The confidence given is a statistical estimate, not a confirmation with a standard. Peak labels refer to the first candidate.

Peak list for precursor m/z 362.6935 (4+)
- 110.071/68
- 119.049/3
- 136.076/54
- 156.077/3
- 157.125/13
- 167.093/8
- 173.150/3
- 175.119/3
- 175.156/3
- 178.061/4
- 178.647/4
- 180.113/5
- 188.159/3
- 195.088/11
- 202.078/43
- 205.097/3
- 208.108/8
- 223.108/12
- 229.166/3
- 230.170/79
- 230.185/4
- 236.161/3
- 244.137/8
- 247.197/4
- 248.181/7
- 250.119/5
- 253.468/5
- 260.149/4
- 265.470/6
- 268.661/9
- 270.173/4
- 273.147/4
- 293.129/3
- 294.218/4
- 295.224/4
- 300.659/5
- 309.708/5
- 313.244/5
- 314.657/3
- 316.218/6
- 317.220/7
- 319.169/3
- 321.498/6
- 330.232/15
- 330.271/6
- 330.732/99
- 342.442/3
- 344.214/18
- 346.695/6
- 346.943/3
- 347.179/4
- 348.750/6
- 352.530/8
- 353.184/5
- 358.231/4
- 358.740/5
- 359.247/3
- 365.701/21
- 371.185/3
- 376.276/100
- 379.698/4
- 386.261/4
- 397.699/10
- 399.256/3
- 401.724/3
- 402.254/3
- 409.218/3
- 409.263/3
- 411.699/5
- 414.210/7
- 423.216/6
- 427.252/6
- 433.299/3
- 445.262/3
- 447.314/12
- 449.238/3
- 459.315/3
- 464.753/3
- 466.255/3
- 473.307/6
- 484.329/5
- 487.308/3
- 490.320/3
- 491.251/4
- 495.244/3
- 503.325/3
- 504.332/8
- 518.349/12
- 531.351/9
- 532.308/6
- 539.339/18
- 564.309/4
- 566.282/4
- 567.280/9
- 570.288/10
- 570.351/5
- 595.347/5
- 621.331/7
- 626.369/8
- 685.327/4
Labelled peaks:
ion	m/z
Imm-H	110.07
Imm-Y	136.08
intact tag	230.17
y2++	270.17
b3++	314.66
a1+	316.22
b1+	344.21
parent-CH4SO++++	346.70
parent-CH4SO++++ iso1	346.94
y1-NH3+	359.25
y1+	376.28
y5-H2O++	401.72
b5++	411.70
b2-CH4SO+	427.25
b2+	491.25
y2+	539.34
b3-CH4SO+	564.31
b4-CH4SO+	621.33
y3+	626.37
b4+	685.33
Peptide: (tmt)-NM(ox)HGHSYK(tmt) (confidence 0.99)
PTMs: a TMT 6/10/11-plex tag on the N-terminus, oxidation on M2 and a TMT 6/10/11-plex tag on K8
Elemental formula: C57[13C]8H100N16[15N]2O17S
Explained intensity: 41%
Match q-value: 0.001
Residues the ladder does not order: none

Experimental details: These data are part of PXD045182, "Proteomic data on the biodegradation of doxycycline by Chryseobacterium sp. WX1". The sample was obtained from Chryseobacterium sp. P567. Experimental condition: strain: WX1; material: cells; time: 24 h; medium: doxycycline degradation medium. Proteins were cut into peptides with trypsin. The peptide ions were fragmented by HCD; the mass spectrometer was Orbitrap Exploris 480.